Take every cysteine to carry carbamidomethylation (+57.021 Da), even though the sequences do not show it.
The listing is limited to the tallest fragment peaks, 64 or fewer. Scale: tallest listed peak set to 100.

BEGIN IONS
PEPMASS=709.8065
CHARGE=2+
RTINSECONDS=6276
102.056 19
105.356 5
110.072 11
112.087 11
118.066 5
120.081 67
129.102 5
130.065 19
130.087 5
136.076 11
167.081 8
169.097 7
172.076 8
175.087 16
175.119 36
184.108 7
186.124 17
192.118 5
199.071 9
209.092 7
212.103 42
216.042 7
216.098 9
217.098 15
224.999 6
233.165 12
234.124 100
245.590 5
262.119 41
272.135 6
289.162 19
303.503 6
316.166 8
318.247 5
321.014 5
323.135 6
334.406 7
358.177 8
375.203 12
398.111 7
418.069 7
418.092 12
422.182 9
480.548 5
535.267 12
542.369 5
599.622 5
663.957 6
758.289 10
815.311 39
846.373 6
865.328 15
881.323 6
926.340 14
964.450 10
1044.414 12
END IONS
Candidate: NFITQGPY[Phospho]ENR [0.98]
Formula: C59H88N17O22P
Precursor error: -3.0 ppm
Bonds covered: 6 of 10
Order not shown by the fragments: N1-F2, T4-Q5, P7-E9
Annotated peaks:
- 102.06: imm E
- 112.09: imm R-NH3
- 120.08: imm F
- 136.08: imm Y
- 175.12: y1+
- 216.04: imm Y(ph)
- 234.12: a2+
- 262.12: b2+
- 272.14: y2-NH3+
- 289.16: y2+
- 358.18: b3-NH3+
- 375.20: b3+
- 398.11: GPY[Phospho] internal
- 758.29: y5+
- 815.31: y6+
- 926.34: y7-NH3+
- 1044.41: y8+

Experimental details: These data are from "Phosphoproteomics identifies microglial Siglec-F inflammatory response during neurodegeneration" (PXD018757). The material is from Mus musculus. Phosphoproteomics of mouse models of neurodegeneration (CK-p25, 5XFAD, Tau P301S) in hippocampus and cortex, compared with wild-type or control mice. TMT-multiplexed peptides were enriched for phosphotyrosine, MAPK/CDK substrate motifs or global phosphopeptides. The sample: method: TMT labelled, phosphopeptide enrichment, LC-MS/MS; extract: phosphotyrosine enrichment. The sample was digested using trypsin. Peptides were fragmented with HCD.